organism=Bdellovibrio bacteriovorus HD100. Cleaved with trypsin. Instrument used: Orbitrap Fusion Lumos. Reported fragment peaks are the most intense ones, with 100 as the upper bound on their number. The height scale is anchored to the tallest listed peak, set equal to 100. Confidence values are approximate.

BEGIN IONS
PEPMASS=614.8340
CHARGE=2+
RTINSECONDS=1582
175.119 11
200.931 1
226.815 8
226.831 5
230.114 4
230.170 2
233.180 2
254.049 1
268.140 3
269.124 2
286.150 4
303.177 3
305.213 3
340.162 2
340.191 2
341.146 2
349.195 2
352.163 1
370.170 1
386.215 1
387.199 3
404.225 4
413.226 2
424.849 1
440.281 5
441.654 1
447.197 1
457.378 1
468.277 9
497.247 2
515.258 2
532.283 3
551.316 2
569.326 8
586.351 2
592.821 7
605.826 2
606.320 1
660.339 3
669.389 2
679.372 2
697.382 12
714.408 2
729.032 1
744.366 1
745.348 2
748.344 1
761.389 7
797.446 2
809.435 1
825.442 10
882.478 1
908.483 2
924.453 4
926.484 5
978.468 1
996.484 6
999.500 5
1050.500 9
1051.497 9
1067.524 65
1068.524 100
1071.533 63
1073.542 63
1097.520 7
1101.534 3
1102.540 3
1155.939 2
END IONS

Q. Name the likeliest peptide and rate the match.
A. [TMTpro]-YTQQTQR
Probability: 0.99

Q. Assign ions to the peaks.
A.
175.12 y1
303.18 y2
404.23 y3
532.28 y4
660.34 y5
761.39 y6
468.28 b1
569.33 b2
697.38 b3
825.44 b4
926.48 b5
286.15 y2-17
386.22 y3-18
387.20 y3-17
515.26 y4-17
744.37 y6-17
551.32 b2-18
679.37 b3-18
908.48 b5-18
440.28 a1
669.39 a3
797.45 a4
605.83 precursor-18^2
606.32 precursor-17^2
305.21 tag ion